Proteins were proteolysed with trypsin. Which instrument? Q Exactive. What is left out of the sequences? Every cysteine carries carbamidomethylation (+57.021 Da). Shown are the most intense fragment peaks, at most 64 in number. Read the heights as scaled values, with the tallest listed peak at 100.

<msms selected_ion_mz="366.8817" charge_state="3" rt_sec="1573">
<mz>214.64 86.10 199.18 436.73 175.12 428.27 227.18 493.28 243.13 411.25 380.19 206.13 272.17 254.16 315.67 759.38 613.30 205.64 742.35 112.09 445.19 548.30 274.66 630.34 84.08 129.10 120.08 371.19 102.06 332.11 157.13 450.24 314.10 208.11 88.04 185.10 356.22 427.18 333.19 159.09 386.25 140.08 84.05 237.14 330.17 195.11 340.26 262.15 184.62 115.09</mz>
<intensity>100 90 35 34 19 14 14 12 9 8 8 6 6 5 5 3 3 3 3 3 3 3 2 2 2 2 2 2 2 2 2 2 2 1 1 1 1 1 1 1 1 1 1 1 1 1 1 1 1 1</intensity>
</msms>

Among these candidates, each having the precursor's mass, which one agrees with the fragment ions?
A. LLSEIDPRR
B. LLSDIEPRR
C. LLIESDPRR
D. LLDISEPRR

Selected: C, LLIESDPRR. b and y ions with a match: 6 for A, 6 for B, 11 for C and 6 for D.

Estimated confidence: confident, 99%
Ion assignments: 84.05: Imm-E-H2O | 86.10: Imm-L/I | 88.04: Imm-D | 102.06: Imm-E | 112.09: Imm-R-NH3 | 175.12: y1 | 199.18: a2 | 206.13: y3-NH3^2 | 214.64: y3^2 | 227.18: b2 | 243.13: internal IE | 254.16: internal PR | 314.10: internal ESD-H2O | 315.67: y5^2 | 330.17: internal IES | 332.11: internal ESD | 340.26: b3 | 356.22: internal LIE | 371.19: y6-H2O^2 | 380.19: y6^2 | 411.25: y3-NH3 | 428.27: y3 | 436.73: y7^2 | 445.19: internal IESD | 493.28: y8^2 | 613.30: y5-NH3 | 630.34: y5 | 742.35: y6-NH3 | 759.38: y6